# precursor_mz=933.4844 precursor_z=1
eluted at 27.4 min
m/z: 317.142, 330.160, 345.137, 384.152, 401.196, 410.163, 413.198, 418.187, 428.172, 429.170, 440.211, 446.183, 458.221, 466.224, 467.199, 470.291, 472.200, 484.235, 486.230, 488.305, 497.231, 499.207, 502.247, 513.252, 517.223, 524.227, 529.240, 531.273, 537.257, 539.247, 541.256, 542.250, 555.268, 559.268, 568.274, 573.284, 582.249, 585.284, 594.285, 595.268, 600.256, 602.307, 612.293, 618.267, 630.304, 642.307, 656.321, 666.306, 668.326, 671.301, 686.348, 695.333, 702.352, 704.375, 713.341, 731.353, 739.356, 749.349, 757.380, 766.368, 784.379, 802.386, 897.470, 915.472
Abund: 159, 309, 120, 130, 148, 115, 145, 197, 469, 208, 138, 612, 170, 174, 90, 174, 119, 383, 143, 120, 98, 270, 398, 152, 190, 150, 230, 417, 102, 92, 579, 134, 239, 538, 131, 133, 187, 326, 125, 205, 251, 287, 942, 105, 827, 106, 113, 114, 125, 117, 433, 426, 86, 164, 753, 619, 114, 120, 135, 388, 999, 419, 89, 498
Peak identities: [(488.31, "y5+"), (704.38, "y7+"), (317.14, "b3+"), (446.18, "b4+"), (559.27, "b5+"), (630.30, "b6+"), (731.35, "b7+"), (802.39, "b8+"), (470.29, "y5-H2O+"), (428.17, "b4-H2O+"), (541.26, "b5-H2O+"), (612.29, "b6-H2O+"), (713.34, "b7-H2O+"), (784.38, "b8-H2O+"), (418.19, "a4+"), (531.27, "a5+"), (602.31, "a6+"), (915.47, "p-H2O+"), (330.16, "internal-SEL"), (345.14, "internal-QSE"), (401.20, "internal-SELA"), (458.22, "internal-QSEL"), (429.17, "b4-H2O+ 13C"), (542.25, "b5-H2O+ 13C")]
Putative IDs:
* TQSELATAL | confident
Formula: C39H68N10O16
Mass error: -4.7 ppm
Bond coverage: 7 of 8
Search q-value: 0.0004
Organism: Homo sapiens
Residues whose order the peaks leave open: T1-Q2

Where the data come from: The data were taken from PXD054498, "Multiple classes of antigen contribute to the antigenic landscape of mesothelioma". Taxon: Homo sapiens. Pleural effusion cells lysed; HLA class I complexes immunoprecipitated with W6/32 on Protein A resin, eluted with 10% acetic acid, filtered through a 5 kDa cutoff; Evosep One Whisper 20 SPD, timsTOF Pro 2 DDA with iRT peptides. Recorded for this sample: material: pleural effusion cells; clinical group: epithelioid malignant pleural mesothelioma; extract: HLA class I peptides (W6/32 immunoprecipitation). Note that the peptides were measured with no protease digestion. Tandem mass spectra were obtained on Bruker Daltonics timsTOF series.